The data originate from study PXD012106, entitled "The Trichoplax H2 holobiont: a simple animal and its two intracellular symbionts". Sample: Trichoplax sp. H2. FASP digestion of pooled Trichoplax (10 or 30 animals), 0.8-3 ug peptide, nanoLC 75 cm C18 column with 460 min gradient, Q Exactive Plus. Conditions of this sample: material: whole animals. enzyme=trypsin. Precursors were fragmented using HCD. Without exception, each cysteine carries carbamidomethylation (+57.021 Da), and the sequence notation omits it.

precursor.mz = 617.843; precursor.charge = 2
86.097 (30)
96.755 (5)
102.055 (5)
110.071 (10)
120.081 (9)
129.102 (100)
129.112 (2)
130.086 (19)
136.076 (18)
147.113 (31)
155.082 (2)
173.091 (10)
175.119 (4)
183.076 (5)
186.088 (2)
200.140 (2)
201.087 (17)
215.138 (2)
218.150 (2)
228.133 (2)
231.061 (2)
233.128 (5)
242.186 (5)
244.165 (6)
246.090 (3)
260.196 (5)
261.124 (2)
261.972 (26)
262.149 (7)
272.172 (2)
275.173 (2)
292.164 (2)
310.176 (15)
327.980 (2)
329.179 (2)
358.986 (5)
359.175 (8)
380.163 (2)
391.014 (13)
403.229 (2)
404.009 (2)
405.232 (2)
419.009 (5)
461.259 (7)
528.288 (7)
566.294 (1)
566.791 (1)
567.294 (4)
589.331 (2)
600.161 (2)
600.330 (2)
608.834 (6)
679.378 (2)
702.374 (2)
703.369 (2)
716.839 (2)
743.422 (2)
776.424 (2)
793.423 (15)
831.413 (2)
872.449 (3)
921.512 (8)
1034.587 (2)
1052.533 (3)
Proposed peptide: EALKNLNAAYK
Estimated confidence: confident
Molecular formula: C55H91N15O17 | Calculated mass: 1233.6717 Da | Share of listed intensity explained: 64% | Backbone bonds with an ion: 7 of 10 | Protein match: Metallo-beta-lactamase domain-containing protein (TRIADDRAFT_37642, B3RTI2) | Precursor neutral mass: 1233.671 Da | Residues whose order the peaks leave open: E1-A2, N7-A9
What each peak is:
| m/z | ion |
|---|---|
| 147.113 | y1 |
| 310.176 | y2 |
| 566.294 | y5 |
| 679.378 | y6 |
| 793.423 | y7 |
| 921.512 | y8 |
| 461.259 | y8 2+ |
| 1034.587 | y9 |
| 201.087 | b2 |
| 129.102 | y1-H2O |
| 130.086 | y1-NH3 |
| 292.164 | y2-H2O |
| 183.076 | b2-H2O |
| 102.055 | a1 |
| 173.091 | a2 |
| 608.834 | p-H2O 2+ |
| 186.088 | internal NA |
| 200.140 | internal NL-CO |
| 228.133 | internal NL |
| 242.186 | internal LK |
| 86.097 | immonium L/I |
| 136.076 | immonium Y |